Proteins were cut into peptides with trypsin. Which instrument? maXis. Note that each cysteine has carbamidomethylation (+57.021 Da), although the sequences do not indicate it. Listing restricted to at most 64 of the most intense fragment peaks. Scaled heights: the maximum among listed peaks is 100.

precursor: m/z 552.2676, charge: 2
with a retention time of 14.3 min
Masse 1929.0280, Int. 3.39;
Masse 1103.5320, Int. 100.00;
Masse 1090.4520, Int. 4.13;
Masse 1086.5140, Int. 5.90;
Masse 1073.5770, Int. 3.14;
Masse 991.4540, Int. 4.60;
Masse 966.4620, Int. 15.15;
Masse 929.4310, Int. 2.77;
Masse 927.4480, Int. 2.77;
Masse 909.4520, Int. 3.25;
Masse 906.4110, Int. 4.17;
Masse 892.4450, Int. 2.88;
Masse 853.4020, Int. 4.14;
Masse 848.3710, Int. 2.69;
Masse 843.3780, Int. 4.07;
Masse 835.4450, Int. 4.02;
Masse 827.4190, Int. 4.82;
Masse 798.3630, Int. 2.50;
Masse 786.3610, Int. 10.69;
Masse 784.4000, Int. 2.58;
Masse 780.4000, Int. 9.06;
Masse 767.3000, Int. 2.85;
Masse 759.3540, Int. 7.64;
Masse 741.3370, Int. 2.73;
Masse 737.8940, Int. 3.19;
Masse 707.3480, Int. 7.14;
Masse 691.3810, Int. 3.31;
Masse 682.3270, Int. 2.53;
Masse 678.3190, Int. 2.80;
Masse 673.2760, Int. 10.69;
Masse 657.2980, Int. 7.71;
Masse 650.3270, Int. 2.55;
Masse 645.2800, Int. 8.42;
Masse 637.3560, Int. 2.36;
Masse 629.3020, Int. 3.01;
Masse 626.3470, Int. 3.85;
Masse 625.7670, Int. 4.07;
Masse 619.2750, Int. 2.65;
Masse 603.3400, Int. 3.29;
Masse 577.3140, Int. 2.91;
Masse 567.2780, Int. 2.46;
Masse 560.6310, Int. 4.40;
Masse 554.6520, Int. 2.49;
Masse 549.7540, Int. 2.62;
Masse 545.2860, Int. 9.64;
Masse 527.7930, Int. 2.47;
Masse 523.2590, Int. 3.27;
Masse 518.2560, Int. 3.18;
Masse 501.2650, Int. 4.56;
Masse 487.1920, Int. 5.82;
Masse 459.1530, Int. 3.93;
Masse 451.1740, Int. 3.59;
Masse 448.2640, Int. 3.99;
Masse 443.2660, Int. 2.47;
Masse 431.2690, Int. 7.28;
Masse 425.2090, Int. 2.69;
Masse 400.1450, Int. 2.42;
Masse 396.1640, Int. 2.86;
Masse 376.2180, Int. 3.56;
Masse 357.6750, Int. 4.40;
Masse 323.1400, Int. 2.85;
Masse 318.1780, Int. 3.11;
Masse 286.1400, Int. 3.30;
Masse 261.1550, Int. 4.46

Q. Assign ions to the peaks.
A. 261.1550 (y(2)+), 318.1780 (y(3)+), 431.2690 (y(4)+), 780.4000 (y(6)+), 909.4520 (y(7)+), 966.4620 (y(8)+), 487.1920 (b(4)+), 673.2760 (b(5)+), 786.3610 (b(6)+), 843.3780 (b(7)+), 645.2800 (a(5)+), 1103.5320 (parent+)

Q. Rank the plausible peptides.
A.
1) HGEYWLGNK: confident

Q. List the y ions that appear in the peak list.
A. y2, y3, y4, y6, y7 and y8.

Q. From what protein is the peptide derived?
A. Fibrinogen-like protein 1 (FGL1, Q08830), residues 151 to 159.

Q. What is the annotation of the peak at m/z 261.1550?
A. At m/z 261.1550: y(2)+, corresponding to the last 2 residues (NK), charge 1+.

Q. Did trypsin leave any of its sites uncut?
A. Zero.